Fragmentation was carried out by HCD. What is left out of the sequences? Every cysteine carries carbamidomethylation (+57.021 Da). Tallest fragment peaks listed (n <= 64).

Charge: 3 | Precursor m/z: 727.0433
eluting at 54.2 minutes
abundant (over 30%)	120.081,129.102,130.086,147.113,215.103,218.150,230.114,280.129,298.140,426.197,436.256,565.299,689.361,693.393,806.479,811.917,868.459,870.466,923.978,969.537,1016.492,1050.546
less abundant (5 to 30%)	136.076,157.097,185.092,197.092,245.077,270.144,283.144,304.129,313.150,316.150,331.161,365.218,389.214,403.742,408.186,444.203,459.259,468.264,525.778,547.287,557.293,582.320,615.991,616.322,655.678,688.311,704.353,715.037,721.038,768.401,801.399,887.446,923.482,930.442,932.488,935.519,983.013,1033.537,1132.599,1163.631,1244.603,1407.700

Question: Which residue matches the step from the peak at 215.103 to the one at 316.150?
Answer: The peaks are 101.047 apart, matching threonine (T) with residue mass 101.048.

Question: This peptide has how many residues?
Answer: A total of 19 residues.

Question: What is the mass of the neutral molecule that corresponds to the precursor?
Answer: (m/z − 1.00728) × 3 = 2178.108 Da.

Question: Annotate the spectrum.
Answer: 811.917 [y(14)²⁺], 868.459 [y(15)²⁺], 298.140 [b(3)-H2O], 129.102 [y(1)-H2O], 693.393 [y(6)], 565.299 [y(5)], 120.081 [Imm-F], 923.978 [y(16)-NH3²⁺], 1050.546 [y(9)], 689.361 [y(18)³⁺], 147.113 [y(1)], 230.114 [internal-TQ], 130.086 [y(1)-NH3], 1016.492 [b(9)], 215.103 [b(2)], 218.150 [y(2)], 436.256 [y(4)], 426.197 [b(4)-H2O], 806.479 [y(7)], 983.013 [y(17)²⁺], 721.038 [parent-H2O³⁺], 197.092 [b(2)-H2O], 932.488 [y(16)²⁺], 316.150 [b(3)], 935.519 [y(8)], 655.678 [y(17)³⁺], 459.259 [y(8)-H2O²⁺], 768.401 [y(13)²⁺], 547.287 [y(5)-H2O], 557.293 [b(5)], 1407.700 [y(12)], 365.218 [y(3)], 331.161 [internal-TTQ], 704.353 [y(12)²⁺], 887.446 [b(8)], 1163.631 [y(10)], 403.742 [y(7)²⁺], 1244.603 [b(11)], 582.320 [y(10)²⁺], 923.482 [y(16)-H2O²⁺], 525.778 [y(9)²⁺], 468.264 [y(8)²⁺], 1033.537 [y(18)²⁺], 245.077 [internal-DE], 313.150 [internal-TTQ-H2O]

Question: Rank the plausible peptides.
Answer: [Acetyl]-ATTQISKDELDELKEAFAK
Posterior probability: 0.99
Also possible: none